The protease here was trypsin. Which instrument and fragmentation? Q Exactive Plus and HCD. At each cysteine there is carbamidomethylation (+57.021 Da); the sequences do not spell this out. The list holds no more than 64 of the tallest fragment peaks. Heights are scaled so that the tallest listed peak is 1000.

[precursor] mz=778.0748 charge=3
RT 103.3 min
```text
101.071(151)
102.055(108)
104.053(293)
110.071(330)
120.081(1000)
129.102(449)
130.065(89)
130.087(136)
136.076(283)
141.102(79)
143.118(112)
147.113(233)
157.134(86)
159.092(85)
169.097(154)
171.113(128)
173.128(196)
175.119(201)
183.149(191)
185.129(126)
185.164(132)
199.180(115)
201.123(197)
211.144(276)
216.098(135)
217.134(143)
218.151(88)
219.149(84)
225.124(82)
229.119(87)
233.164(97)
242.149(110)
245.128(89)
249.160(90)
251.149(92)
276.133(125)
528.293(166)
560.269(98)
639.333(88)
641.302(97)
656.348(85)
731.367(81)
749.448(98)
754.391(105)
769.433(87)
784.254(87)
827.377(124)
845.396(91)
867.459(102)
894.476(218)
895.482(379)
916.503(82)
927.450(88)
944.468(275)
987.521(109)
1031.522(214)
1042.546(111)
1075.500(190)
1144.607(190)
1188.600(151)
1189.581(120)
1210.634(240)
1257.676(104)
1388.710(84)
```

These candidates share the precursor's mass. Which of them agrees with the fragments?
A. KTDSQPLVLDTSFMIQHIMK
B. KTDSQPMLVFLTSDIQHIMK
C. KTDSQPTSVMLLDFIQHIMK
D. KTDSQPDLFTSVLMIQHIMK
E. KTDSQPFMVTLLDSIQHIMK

C = KTDSQPTSVMLLDFIQHIMK. b and y ions matched: 5 for A, 5 for B, 12 for C, 5 for D and 5 for E.

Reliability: 99%
Identified fragments:
120.081,immonium F
129.102,y1-H2O
110.071,immonium H
104.053,immonium M
944.468,b9
147.113,y1
1031.522,y8
1144.607,y9
1075.500,b10
528.293,y4
1188.600,b11
101.071,immonium Q
130.087,y1-NH3
827.377,b8-H2O
1257.676,y10
560.269,b5
845.396,b8
639.333,y5-NH3
927.450,b9-NH3
769.433,y6
656.348,y5
1388.710,y11
916.503,y7